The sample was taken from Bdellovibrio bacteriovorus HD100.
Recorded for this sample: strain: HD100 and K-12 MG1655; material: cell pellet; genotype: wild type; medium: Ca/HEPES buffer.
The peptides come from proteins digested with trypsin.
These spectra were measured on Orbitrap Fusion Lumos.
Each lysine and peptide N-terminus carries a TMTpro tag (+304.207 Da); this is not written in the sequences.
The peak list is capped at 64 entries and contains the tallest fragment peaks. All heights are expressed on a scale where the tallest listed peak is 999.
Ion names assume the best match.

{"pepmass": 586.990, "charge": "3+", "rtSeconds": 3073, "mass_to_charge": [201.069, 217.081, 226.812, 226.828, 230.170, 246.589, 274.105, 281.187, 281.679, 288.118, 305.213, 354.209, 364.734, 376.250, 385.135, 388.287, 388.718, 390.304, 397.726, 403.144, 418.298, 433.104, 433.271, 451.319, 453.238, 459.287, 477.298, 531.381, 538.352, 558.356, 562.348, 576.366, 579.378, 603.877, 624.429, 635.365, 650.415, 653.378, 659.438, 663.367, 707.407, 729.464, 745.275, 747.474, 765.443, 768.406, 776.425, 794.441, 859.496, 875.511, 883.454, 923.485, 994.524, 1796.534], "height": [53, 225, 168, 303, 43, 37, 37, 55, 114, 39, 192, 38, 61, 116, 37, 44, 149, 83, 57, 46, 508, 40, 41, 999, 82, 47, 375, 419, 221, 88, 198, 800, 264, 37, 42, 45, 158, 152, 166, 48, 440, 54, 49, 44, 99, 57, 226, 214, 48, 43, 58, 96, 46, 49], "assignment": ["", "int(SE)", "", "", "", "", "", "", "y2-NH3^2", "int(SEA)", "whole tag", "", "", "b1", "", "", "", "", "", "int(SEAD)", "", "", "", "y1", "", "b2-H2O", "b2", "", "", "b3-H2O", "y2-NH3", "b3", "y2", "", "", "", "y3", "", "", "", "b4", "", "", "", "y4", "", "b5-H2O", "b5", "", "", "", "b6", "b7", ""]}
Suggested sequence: ATVMSEADAQK (0.99)
Chemical formula: C62[13C]14H129N15[15N]4O25S
Bonds covered: 10 of 10
Protein match: Protein glutaminase domain-containing protein (Bd2842, Q6MJD7)
Protein positions: 75-85
Species: Bdellovibrio bacteriovorus
Observed mass: 1757.948 Da
Order taken from the database: none